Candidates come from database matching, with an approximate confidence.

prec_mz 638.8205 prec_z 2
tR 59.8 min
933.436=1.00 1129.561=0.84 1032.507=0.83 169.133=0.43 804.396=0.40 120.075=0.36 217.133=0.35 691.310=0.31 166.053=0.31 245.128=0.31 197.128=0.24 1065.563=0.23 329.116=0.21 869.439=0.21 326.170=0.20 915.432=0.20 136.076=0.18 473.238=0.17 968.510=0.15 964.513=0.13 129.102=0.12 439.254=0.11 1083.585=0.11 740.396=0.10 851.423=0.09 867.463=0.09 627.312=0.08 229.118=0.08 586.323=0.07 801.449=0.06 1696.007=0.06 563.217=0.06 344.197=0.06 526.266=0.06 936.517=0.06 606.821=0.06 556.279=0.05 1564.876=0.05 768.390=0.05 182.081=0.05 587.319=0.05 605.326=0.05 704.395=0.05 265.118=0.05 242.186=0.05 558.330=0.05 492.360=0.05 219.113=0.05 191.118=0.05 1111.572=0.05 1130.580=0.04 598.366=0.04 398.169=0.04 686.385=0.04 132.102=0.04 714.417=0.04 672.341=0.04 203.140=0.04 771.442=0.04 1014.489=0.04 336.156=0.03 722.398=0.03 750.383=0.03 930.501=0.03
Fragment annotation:
| m/z | ion |
|---|---|
| 166.053 | y1 |
| 329.116 | y2 |
| 563.217 | y4 |
| 691.310 | y5 |
| 804.396 | y6 |
| 933.436 | y7 |
| 1032.507 | y8 |
| 1129.561 | y9 |
| 245.128 | b2 |
| 344.197 | b3 |
| 473.238 | b4 |
| 586.323 | b5 |
| 714.417 | b6 |
| 801.449 | b7 |
| 1111.572 | b9 |
| 265.118 | y2-CH4SO |
| 627.312 | y5-CH4SO |
| 740.396 | y6-CH4SO |
| 869.439 | y7-CH4SO |
| 915.432 | y7-H2O |
| 968.510 | y8-CH4SO |
| 1014.489 | y8-H2O |
| 1065.563 | y9-CH4SO |
| 556.279 | y9-H2O^2+ |
| 930.501 | b8-H2O |
| 217.133 | a2 |
| 558.330 | a5 |
| 1083.585 | a9 |
| 606.821 | parent-CH4SO^2+ |
| 169.133 | internal PV-CO |
| 197.128 | internal PV |
| 229.118 | internal VE |
| 242.186 | internal IK |
| 326.170 | internal PVE |
| 398.169 | internal SFY |
| 439.254 | internal PVEI |
| 526.266 | internal KSFY |
| 136.076 | imm Y |
Proposed peptide: FPVEIKSFYM(ox)
Posterior probability: 99%
Modified residues: oxidation on M10; Formula: C62H89N11O16S; Calculated mass: 1275.6209 Da; Share of listed intensity explained: 82%; Bonds covered: 9 of 9; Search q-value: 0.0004

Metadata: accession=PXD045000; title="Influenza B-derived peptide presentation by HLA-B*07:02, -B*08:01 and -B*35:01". The sample was prepared from Homo sapiens. Experimental condition: strain: C1R.B*35:01; material: B-lymphoblastoid cells; genotype: transfected with HLA-B*35:01; treatment: uninfected; extract: HLA class I peptides immunopurified with W6/32 antibody; fraction: pool 5. No enzymatic digestion preceded the measurement of these peptides. The instrument in this experiment was Q Exactive.